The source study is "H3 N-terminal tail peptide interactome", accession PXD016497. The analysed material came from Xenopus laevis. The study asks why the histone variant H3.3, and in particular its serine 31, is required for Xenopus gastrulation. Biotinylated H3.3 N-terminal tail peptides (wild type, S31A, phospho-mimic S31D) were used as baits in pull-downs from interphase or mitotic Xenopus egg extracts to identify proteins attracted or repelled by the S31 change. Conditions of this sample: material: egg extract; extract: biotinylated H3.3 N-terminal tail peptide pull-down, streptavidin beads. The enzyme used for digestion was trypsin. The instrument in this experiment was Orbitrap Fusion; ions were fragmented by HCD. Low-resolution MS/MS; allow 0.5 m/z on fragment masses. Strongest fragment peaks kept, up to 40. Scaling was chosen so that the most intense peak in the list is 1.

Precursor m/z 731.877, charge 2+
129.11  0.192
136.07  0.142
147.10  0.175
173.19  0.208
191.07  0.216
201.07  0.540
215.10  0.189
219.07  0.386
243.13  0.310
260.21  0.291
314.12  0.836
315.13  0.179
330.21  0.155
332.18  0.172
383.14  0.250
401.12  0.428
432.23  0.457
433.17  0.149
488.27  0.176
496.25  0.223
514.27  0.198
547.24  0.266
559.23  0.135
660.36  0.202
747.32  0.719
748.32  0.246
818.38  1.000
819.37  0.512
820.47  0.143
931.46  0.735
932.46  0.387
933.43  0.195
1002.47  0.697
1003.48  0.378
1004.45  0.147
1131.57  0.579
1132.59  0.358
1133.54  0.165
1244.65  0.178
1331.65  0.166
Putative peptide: MSIEALASLDGDLK 99%
Mods: none
Explained intensity: 78%
Bond coverage: 12 of 13
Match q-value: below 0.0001
Observed mass: 1461.739 Da
Fragment ions:
m/z 147.10: y1
m/z 260.21: y2
m/z 432.23: y4
m/z 547.24: y5
m/z 660.36: y6
m/z 747.32: y7
m/z 818.38: y8
m/z 931.46: y9
m/z 1002.47: y10
m/z 1131.57: y11
m/z 1244.65: y12
m/z 1331.65: y13
m/z 219.07: b2
m/z 332.18: b3
m/z 129.11: y1-H2O
m/z 243.13: y2-NH3
m/z 201.07: b2-H2O
m/z 314.12: b3-H2O
m/z 514.27: b5-H2O
m/z 191.07: a2
m/z 748.32: y7 13C
m/z 819.37: y8 13C
m/z 932.46: y9 13C
m/z 1003.48: y10 13C
m/z 1132.59: y11 13C